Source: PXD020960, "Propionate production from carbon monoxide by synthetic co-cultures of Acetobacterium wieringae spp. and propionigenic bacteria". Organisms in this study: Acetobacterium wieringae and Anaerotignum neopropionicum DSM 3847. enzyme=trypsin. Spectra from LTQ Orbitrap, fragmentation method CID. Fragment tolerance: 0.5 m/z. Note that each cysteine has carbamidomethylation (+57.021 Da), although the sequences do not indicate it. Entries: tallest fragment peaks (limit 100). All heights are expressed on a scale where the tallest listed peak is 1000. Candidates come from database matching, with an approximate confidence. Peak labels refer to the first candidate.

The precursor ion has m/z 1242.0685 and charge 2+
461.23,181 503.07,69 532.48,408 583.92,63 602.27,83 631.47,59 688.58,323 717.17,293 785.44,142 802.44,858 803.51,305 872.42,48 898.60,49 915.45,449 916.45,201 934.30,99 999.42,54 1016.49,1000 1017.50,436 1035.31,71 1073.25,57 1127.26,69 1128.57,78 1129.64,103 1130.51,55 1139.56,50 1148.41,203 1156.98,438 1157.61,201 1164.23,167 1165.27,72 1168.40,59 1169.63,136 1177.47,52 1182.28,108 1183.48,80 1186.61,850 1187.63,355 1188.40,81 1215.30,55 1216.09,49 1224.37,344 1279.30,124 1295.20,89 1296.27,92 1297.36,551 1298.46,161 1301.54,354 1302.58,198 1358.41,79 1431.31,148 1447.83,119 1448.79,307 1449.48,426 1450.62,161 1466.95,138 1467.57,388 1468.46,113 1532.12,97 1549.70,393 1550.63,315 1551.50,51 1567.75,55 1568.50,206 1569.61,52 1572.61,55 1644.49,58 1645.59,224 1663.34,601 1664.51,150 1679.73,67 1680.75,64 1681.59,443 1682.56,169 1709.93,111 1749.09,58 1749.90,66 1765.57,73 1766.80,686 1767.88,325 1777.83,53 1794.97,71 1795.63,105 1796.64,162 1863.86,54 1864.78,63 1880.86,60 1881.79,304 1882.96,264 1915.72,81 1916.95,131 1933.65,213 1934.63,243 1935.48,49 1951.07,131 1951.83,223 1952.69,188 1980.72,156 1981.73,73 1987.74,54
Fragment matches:
mz,ion
461.23,y(4)
532.48,y(5) +A
631.47,y(6) +V
688.58,y(7) +G
802.44,y(8) +N
915.45,y(9) +I
1016.49,y(10) +T
1129.64,y(11) +L
1186.61,y(12) +G
1301.54,y(13) +D
1448.79,y(14) +F
1549.70,y(15) +T
1709.93,y(16) +C
1766.80,y(17) +G
1881.79,y(18) +D
1980.72,y(19) +V
1128.57,y(21)++ +CD
1156.98,y(22)++ +G
503.07,b(5)
602.27,b(6) +V
717.17,b(7) +D
934.30,b(9) +GC
1035.31,b(10) +T
1182.28,b(11) +F
1297.36,b(12) +D
1467.57,b(14) +GL
1568.50,b(15) +T
1681.59,b(16) +I
1795.63,b(17) +N
1951.83,b(19) +GV
785.44,y(8)-NH3
999.42,y(10)-NH3
1169.63,y(12)-NH3
1863.86,y(18)-H2O
1164.23,b(11)-H2O
1279.30,b(12)-H2O
1777.83,b(17)-H2O
1933.65,b(19)-H2O
803.51,y(8) iso1
916.45,y(9) iso1
1017.50,y(10) iso1
1130.51,y(11) iso1
1165.27,b(11)-H2O iso1
1187.63,y(12) iso1
1298.46,b(12) iso1
1302.58,y(13) iso1
1468.46,b(14) iso1
1550.63,y(15) iso1
1569.61,b(15) iso1
1682.56,b(16) iso1
1767.88,y(17) iso1
1882.96,y(18) iso1
1934.63,b(19)-H2O iso1
1952.69,b(19) iso1
1981.73,y(19) iso1
Peptide candidates:
  AVGCDVDGCTFDGLTINGVAAENK (confidence 0.99)
Share of listed intensity explained: 73%; Bond coverage: 18 of 23; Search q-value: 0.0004; Organism: Anaerotignum neopropionicum; Observed mass: 2482.122 Da; Residues whose order the peaks leave open: A1-V2, C4-D5, A21-K24